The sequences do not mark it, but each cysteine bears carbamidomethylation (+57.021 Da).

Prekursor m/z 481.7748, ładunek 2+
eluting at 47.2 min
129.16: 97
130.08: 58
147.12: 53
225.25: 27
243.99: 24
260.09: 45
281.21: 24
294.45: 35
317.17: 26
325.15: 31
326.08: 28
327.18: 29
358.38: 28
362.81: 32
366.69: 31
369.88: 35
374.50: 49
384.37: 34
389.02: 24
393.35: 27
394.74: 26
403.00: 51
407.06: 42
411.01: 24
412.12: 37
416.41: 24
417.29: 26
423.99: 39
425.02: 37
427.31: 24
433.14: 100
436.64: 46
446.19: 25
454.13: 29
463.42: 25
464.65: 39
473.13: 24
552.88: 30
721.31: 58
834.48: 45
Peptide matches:
#1 KLCATELK, 0.99
Mass error: +8.7 ppm
Matched intensity: 25%
Bonds covered: 6 of 7
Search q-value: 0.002
Taxon: Saccharomyces cerevisiae
Measured neutral mass: 961.535 Da
Order not shown by the fragments: A4-T5
Identified fragments: y1-H2O+ at 129.16, y6+ at 721.31, y1+ at 147.12, y2+ at 260.09, y7+ at 834.48, b2-NH3+ at 225.25, y3+ at 389.02, y5++ at 281.21

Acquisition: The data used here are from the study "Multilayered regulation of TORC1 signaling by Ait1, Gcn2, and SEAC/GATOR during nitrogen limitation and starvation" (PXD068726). Sampled organism(s): Saccharomyces cerevisiae. The digestion used trypsin. What were the spectra measured on? Orbitrap Fusion Lumos. The fragment scans are low resolution (about ±0.5 m/z).